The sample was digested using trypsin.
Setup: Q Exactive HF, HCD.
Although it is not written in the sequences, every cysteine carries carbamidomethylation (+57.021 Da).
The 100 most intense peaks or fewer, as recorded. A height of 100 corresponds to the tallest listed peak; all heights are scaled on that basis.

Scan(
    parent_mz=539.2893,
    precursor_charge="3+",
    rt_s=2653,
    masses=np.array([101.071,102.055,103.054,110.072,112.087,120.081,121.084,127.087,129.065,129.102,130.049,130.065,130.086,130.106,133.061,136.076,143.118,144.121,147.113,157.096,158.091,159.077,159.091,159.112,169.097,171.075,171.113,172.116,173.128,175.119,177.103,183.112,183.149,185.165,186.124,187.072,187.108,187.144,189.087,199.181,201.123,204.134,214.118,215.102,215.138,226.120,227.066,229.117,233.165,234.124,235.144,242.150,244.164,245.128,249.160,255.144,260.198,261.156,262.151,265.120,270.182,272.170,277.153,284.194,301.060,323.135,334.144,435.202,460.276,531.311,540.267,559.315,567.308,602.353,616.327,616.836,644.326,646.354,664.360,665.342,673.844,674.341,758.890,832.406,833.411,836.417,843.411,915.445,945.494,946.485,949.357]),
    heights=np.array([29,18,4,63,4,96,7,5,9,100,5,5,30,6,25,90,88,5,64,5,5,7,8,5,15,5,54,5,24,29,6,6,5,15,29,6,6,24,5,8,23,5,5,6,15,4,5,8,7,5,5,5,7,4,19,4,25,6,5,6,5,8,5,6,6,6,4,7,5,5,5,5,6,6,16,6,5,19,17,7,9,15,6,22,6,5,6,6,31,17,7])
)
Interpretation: VAVDTGKLDDAAAELK
Est. probability: 99%
Mods: none; Calculated monoisotopic mass: 1614.8465 Da; Error: -0.2 ppm; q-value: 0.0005; Observed mass: 1614.846 Da; Order not shown by the fragments: T5-K7, A13-E14
Peak labels: 147.113: y1, 260.198: y2, 460.276: y4, 531.311: y5, 602.353: y6, 832.406: y8, 945.494: y9, 616.327: y12²⁺, 673.844: y13²⁺, 758.890: y15²⁺, 171.113: b2, 270.182: b3, 129.102: y1-H2O, 130.086: y1-NH3, 143.118: a2, 214.118: internal-AAA, 102.055: immonium E, 144.121: a2 isotope, 172.116: b2 isotope, 674.341: y13²⁺ isotope, 833.411: y8 isotope